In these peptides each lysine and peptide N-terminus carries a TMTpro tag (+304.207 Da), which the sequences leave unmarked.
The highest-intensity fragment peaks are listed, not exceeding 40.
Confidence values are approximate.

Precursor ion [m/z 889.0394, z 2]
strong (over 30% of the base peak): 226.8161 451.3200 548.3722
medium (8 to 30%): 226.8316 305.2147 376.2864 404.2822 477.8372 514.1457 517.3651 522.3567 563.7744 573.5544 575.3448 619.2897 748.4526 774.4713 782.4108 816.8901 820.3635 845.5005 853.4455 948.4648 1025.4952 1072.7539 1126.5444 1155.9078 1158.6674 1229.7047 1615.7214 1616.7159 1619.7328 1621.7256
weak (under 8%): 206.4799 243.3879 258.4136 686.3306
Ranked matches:
- VLQEALAEAPK (near certain)
Mods: only the fixed ones | Chemical formula: C68[13C]14H139N15[15N]4O23 | Calculated monoisotopic mass: 1776.0642 Da | Bond coverage: 8 of 10 | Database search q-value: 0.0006 | Protein's organism: Bdellovibrio bacteriovorus | Neutral mass: 1776.064 Da | Order not fixed by the main ion series: Q3-E4, L6-A7
Annotated peaks: 548.3722 y2, 451.3200 y1, 404.2822 b1, 305.2147 tag ion, 845.5005 b5, 1158.6674 b8, 376.2864 a1, 517.3651 b2, 1229.7047 b9, 748.4526 y4, 774.4713 b4

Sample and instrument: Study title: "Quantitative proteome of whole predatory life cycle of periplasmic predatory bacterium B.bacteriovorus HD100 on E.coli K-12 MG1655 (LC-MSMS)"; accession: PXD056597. Species: Bdellovibrio bacteriovorus HD100. The peptides result from digestion with trypsin. Instrument = Orbitrap Fusion Lumos.